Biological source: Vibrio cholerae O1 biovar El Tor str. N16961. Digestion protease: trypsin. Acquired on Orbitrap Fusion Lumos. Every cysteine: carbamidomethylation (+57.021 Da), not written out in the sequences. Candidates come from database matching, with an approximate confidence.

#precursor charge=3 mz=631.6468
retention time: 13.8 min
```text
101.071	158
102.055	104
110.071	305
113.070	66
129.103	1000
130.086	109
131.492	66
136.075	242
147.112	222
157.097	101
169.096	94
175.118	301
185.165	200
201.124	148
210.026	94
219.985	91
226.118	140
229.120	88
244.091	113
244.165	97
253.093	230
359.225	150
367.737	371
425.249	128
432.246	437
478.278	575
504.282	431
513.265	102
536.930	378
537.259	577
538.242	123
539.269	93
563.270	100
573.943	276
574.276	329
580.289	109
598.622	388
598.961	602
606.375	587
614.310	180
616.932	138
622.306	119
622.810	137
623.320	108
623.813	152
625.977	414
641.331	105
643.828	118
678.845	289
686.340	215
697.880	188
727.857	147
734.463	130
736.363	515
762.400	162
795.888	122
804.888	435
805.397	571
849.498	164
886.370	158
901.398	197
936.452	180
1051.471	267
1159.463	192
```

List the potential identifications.
VGQHDAYDSADKKGFVR
Assignment confidence: almost certain, 99%

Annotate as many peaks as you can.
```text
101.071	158 Q immonium
102.055	104 unassigned
110.071	305 H immonium
113.070	66 unassigned
129.103	1000 a2
130.086	109 unassigned
131.492	66 unassigned
136.075	242 Y immonium
147.112	222 unassigned
157.097	101 b2
169.096	94 unassigned
175.118	301 y1
185.165	200 unassigned
201.124	148 unassigned
210.026	94 unassigned
219.985	91 unassigned
226.118	140 unassigned
229.120	88 unassigned
244.091	113 unassigned
244.165	97 unassigned
253.093	230 internal HD
359.225	150 y6-NH3²⁺
367.737	371 y6²⁺
425.249	128 y7²⁺
432.246	437 unassigned
478.278	575 y4
504.282	431 y9²⁺
513.265	102 unassigned
536.930	378 y14³⁺
537.259	577 unassigned
538.242	123 unassigned
539.269	93 unassigned
563.270	100 unassigned
573.943	276 unassigned
574.276	329 unassigned
580.289	109 unassigned
598.622	388 y16³⁺
598.961	602 y16³⁺ iso1
606.375	587 y5
614.310	180 unassigned
616.932	138 unassigned
622.306	119 unassigned
622.810	137 unassigned
623.320	108 unassigned
623.813	152 unassigned
625.977	414 p-NH3³⁺
641.331	105 unassigned
643.828	118 unassigned
678.845	289 y12²⁺
686.340	215 unassigned
697.880	188 unassigned
727.857	147 y13-NH3²⁺
734.463	130 y6
736.363	515 y13²⁺
762.400	162 unassigned
795.888	122 y14-H2O²⁺
804.888	435 y14²⁺
805.397	571 y14²⁺ iso1
849.498	164 y7
886.370	158 b8
901.398	197 unassigned
936.452	180 unassigned
1051.471	267 unassigned
1159.463	192 b11
```